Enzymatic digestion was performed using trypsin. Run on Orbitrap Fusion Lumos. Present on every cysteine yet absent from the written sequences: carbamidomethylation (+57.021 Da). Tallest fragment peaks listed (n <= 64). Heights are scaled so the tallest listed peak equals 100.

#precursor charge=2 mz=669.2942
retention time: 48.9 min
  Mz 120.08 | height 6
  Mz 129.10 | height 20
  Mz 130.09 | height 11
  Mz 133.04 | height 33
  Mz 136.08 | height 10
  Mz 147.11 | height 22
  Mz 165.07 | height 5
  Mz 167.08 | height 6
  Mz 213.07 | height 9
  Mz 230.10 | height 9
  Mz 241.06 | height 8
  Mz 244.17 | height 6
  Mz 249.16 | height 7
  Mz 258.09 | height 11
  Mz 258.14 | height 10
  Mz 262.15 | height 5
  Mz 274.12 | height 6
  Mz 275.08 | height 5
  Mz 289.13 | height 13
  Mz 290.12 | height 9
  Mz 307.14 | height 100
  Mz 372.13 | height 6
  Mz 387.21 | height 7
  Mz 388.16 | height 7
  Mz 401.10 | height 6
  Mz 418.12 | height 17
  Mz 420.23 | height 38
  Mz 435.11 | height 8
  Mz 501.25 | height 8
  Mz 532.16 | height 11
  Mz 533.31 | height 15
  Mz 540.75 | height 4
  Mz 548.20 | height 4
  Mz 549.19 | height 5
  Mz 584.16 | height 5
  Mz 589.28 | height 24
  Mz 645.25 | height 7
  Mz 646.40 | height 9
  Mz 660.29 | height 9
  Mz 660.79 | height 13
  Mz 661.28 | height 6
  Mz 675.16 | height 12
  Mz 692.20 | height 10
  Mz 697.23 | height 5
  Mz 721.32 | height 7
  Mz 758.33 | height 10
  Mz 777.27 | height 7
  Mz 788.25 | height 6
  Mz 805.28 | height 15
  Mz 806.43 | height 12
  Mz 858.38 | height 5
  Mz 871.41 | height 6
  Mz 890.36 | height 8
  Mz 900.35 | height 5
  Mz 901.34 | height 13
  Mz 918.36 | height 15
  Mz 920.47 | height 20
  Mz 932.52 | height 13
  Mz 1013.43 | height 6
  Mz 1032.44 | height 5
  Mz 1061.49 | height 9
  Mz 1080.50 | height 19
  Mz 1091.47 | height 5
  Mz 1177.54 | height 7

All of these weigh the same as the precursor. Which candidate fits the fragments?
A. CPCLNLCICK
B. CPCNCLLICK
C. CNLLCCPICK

Option B. Matches (b and y ions) = 13 for A, 17 for B and 10 for C.

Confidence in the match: 99%
Peak annotations:
- y(2), 307.14
- y(3), 420.23
- a(1), 133.04
- y(9)^2, 589.28
- y(1), 147.11
- y(1)-H2O, 129.10
- y(7), 920.47
- y(8), 1080.50
- b(3), 418.12
- b(7), 918.36
- y(4), 533.31
- b(6), 805.28
- y(2)-H2O, 289.13
- b(7)-NH3, 901.34
- p-H2O^2 13C, 660.79
- b(5)-NH3, 675.16
- y(6), 806.43
- b(2), 258.09
- b(4), 532.16
- y(1)-NH3, 130.09
- internal PCNCLL, 758.33
- b(5), 692.20
- y(5), 646.40
- p-H2O^2, 660.29
- a(2), 230.10
- y(2)-NH3, 290.12
- internal CNC, 435.11
- internal NCLL, 501.25
- a(7), 890.36
- internal NCL, 388.16
- y(9), 1177.54
- internal PCNCL, 645.25
- internal CLL, 387.21
- internal PCN, 372.13
- b(6)-NH3, 788.25
- b(8)-H2O, 1013.43
- internal CL, 274.12
- b(7)-H2O, 900.35
- internal CN, 275.08
- internal CNCL, 548.20
- y(8)^2, 540.75